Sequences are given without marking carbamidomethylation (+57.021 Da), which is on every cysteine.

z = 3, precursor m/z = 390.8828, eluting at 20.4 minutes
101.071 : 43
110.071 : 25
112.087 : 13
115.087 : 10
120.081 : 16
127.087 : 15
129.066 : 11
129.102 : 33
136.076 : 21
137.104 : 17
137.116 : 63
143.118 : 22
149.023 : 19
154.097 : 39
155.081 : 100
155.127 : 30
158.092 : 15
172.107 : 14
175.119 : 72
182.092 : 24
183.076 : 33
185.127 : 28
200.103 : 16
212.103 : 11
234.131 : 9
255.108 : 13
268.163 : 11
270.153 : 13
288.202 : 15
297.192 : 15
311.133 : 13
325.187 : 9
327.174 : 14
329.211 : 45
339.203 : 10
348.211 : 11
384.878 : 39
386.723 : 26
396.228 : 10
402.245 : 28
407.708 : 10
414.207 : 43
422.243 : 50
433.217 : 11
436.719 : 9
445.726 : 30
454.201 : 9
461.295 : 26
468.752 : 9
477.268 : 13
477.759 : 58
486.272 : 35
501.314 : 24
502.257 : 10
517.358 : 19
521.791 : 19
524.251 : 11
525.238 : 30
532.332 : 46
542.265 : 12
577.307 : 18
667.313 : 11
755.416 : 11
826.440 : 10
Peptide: QAQADRVNLR
P(correct): 0.99
Mods: none
Mass error: +0.0 ppm
Precursor neutral mass: 1169.627 Da
Residues whose order the peaks leave open: none
Identified fragments: 101.071 is a1+, 112.087 is imm. R-NH3, 158.092 is y1-NH3+, 172.107 is a2+, 175.119 is y1+, 182.092 is b2-H2O+, 183.076 is b2-NH3+, 200.103 is b2+, 288.202 is y2+, 311.133 is b3-NH3+, 329.211 is y5++, 384.878 is precursor-H2O+++, 386.723 is y6++, 402.245 is y3+, 422.243 is y7++, 433.217 is b8-H2O++, 477.268 is y8-H2O++, 477.759 is y8-NH3++, 486.272 is y8++, 501.314 is y4+, 521.791 is y9++, 755.416 is y6-NH3+

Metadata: Sample: Homo sapiens. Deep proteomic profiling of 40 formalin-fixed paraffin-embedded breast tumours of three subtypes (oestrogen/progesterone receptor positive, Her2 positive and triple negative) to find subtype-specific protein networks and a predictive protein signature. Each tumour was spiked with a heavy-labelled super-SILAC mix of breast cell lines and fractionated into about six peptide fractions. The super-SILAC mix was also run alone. Experimental condition: material: breast tumour tissue (FFPE) spiked with super-SILAC mix. Peptides were fragmented with HCD.